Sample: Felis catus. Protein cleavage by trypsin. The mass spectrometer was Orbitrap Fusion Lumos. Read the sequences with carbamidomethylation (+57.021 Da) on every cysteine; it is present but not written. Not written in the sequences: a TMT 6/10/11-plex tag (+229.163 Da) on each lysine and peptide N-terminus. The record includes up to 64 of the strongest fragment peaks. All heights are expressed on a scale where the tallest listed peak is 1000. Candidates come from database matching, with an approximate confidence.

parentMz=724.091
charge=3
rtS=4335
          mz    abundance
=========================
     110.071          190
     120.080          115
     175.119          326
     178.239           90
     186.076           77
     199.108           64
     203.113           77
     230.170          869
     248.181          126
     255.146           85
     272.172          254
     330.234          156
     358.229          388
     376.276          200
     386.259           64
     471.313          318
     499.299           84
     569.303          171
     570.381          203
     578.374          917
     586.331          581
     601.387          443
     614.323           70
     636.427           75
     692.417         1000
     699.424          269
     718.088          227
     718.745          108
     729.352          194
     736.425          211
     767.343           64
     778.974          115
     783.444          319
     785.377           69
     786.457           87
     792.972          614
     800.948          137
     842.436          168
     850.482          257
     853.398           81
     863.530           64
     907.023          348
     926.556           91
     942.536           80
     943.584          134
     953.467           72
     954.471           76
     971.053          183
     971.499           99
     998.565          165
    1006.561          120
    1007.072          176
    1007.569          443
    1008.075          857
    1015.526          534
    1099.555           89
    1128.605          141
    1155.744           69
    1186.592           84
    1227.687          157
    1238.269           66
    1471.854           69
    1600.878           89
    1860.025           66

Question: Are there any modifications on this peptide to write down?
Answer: None.

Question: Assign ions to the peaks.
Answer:
  175.119 y1 +R
  586.331 y6
  943.584 y7 +K
  1155.744 y9 +LV
  578.374 y9++
  1471.854 y13
  736.425 y13++
  1600.878 y14 +E
  800.948 y14++
  850.482 y15++ +V
  907.023 y16++ +L
  358.229 b1 +Q
  471.313 b2 +L
  570.381 b3 +V
  699.424 b4 +E
  786.457 b5 +S
  1015.526 b8 +GGD
  1128.605 b9 +L
  1227.687 b10 +V
  792.972 b11++ +K
  569.303 y6-NH3
  926.556 y7-NH3
  330.234 a1
  718.088 precursor-H2O+++
  230.170 intact tag

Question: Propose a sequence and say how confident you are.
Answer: QLVESGGDLVKPGGSLR (almost certain)

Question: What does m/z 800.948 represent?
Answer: Identity of m/z 800.948: y14++ - the last 14 residues (ESGGDLVKPGGSLR), charge 2+.

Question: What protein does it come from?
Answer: Ig-like domain-containing protein (A0ABI7Y1J8), residues 22 to 38 (not unique: other genes encoding it, 44).

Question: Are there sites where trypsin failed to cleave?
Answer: There are none.

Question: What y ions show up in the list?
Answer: y1, y6, y7, y9, y13, y14, y15 and y16.